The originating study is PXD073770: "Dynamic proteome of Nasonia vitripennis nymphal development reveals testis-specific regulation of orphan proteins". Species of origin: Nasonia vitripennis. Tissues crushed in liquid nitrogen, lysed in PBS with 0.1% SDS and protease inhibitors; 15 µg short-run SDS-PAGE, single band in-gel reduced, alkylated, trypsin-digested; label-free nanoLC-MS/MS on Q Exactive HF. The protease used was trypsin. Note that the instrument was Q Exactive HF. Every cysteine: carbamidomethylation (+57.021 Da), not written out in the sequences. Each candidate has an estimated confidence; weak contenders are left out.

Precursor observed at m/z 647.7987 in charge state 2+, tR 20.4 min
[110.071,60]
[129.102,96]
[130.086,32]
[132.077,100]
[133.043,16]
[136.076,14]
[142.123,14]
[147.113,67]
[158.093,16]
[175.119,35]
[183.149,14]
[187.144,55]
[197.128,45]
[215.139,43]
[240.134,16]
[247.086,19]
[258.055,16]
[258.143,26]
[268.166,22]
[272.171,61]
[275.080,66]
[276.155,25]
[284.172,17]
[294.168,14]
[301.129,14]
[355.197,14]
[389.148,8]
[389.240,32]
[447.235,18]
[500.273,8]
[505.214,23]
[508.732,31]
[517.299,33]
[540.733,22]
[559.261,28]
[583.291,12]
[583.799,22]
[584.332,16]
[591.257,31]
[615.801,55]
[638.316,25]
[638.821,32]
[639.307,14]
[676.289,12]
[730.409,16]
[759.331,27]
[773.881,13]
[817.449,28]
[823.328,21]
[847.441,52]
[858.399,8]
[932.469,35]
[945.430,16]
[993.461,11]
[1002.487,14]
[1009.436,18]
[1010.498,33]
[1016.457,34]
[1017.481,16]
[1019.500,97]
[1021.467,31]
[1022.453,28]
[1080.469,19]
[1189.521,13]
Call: ITASVM(+15.99)HM(+15.99)GGMK [moderate, 65%]; else ITASVM(+15.99)HMGGM(+15.99)K [very low, 20%]; else NCSDSNVQLEK isolated at M+1 [very low, 5%]
Neutral mass: 1293.583 Da
Peak assignments (first sequence): {"147.113": "y1", "676.289": "y6", "823.328": "y7", "1009.436": "y9", "505.214": "y9++", "1080.469": "y10", "540.733": "y10++", "591.257": "y11++", "215.139": "b2", "129.102": "y1-H2O", "130.086": "y1-NH3", "759.331": "y7-CH4SO", "858.399": "y8-CH4SO", "945.430": "y9-CH4SO", "1016.457": "y10-CH4SO", "508.732": "y10-CH4SO++", "559.261": "y11-CH4SO++", "197.128": "b2-H2O", "268.166": "b3-H2O", "355.197": "b4-H2O", "187.144": "a2", "615.801": "prec-CH4SO++", "240.134": "int ASV-H2O", "258.143": "int ASV", "110.071": "imm. H"}